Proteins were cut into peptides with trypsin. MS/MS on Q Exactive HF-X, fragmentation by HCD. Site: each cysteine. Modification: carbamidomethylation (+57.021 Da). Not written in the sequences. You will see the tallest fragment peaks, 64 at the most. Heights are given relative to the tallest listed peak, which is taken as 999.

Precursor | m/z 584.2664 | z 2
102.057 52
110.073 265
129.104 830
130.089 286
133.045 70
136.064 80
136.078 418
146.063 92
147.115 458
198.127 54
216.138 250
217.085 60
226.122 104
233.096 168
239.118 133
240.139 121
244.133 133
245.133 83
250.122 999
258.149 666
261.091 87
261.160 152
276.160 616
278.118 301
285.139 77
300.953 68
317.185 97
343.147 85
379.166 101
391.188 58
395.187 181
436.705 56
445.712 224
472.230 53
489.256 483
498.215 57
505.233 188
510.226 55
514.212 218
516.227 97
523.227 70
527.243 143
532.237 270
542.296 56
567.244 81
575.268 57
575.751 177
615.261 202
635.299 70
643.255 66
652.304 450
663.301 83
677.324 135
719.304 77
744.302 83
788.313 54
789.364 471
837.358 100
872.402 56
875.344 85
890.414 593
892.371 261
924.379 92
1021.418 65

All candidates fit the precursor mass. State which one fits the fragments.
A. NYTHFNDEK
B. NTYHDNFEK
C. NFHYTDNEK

A, peptide NYTHFNDEK. The counts of b and y ions that match are 16 for A, 10 for B and 7 for C.

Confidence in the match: 99%
Peak identities:
mz,ion
147.12,y1
276.16,y2
391.19,y3
505.23,y4
652.30,y5
789.36,y6
395.19,y6^2
890.41,y7
445.71,y7^2
527.24,y8^2
278.12,b2
379.17,b3
516.23,b4
663.30,b5
892.37,b7
1021.42,b8
129.10,y1-H2O
130.09,y1-NH3
258.15,y2-H2O
872.40,y7-H2O
436.71,y7-H2O^2
261.09,b2-NH3
498.22,b4-H2O
875.34,b7-NH3
250.12,a2
635.30,a5
575.75,p-NH3^2
239.12,TH internal
285.14,HF internal
514.21,HFND internal
102.06,imm E
110.07,imm H
136.08,imm Y
Further peaks fit a co-eluting peptide: SKTPQCQSCGMPMNK/3 at m/z 585.26, with b2 216.14, y2 261.16, b3 317.19, y4 489.26, y6 677.32, y7 837.36